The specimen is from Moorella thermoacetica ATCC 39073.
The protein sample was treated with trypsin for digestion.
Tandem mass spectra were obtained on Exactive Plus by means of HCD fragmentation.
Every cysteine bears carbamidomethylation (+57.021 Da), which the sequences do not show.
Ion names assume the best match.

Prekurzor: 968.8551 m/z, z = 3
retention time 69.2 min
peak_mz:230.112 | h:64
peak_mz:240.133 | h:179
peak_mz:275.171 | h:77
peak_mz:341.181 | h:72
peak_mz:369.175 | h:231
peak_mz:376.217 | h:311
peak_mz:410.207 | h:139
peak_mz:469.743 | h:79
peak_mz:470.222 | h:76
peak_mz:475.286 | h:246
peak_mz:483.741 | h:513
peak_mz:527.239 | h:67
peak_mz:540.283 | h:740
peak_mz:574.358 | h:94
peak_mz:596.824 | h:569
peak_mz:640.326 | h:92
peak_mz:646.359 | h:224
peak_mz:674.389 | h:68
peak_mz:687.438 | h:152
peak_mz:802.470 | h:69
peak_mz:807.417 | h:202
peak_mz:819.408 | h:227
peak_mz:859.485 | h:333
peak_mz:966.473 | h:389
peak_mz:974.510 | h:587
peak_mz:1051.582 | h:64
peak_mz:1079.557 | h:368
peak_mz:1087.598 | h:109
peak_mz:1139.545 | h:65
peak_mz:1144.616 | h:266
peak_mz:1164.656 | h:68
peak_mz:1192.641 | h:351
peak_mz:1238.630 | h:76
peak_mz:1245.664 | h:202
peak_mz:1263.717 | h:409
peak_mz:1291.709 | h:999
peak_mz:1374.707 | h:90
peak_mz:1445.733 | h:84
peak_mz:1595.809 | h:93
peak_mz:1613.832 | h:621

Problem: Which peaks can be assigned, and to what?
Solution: y2 +QK (275.171), y3 +T (376.217), y4 +V (475.286), y5 +V (574.358), y6 +L (687.438), y7 +D (802.470), y8 +G (859.485), y9 +D (974.510), y10 +I (1087.598), y11 +G (1144.616), y12 +T (1245.664), y13 +E (1374.707), y14 +A (1445.733), y16 +PA (1613.832), y16(2+) (807.417), b9 (819.408), b9(2+) (410.207), b10 +F (966.473), b10(2+) (483.741), b11 +L (1079.557), b11(2+) (540.283), b12 +L (1192.641), b12(2+) (596.824), b13 +V (1291.709), b13(2+) (646.359), y16-H2O (1595.809), a13 (1263.717), int TQ (230.112), int PAA (240.133), int PAAE (369.175), int PAAET (470.222)

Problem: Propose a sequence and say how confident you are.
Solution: RPAGGGPPEFLLVPAAETGIDGDLVVTQK (prob. 0.99)

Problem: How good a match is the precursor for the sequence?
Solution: Theoretical m/z 968.8537; mass error +1.4 ppm.

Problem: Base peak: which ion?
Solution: Peak m/z 1291.709 -> b13: the first 13 residues (RPAGGGPPEFLLV), charge 1+.

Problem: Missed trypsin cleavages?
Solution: There are none.

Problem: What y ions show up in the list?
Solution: y2, y3, y4, y5, y6, y7, y8, y9, y10, y11, y12, y13, y14 and y16.